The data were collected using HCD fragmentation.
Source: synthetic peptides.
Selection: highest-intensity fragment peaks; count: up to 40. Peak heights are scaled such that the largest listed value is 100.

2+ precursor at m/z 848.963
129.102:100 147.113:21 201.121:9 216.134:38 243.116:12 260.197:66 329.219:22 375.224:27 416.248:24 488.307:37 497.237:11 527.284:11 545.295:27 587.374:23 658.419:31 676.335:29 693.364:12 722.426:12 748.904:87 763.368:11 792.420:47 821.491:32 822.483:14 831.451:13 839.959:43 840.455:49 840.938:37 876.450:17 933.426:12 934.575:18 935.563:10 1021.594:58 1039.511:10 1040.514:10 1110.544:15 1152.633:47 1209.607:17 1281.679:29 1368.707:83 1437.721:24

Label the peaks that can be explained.
y1 = 147.113, y2 = 260.197, y3 = 375.224, y4 = 488.307, y5 = 587.374, y6 = 658.419, y7 = 821.491, y8 = 934.575, y9 = 1021.594, y10 = 1152.633, y11 = 1281.679, y12 = 1368.707, y13++ = 748.904, y14++ = 792.420, b2 = 201.121, b3 = 329.219, b4 = 416.248, b5 = 545.295, b6 = 676.335, b7 = 763.368, b8 = 876.450, b9 = 1039.511, b10 = 1110.544, b11 = 1209.607, b13 = 1437.721, y1-H2O = 129.102, b5-H2O = 527.284, prec-H2O++ = 839.959, prec-NH3++ = 840.455, internal SK = 216.134, b9 13C = 1040.514

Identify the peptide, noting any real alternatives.
LSKSEMSLYAVLDLK, 99%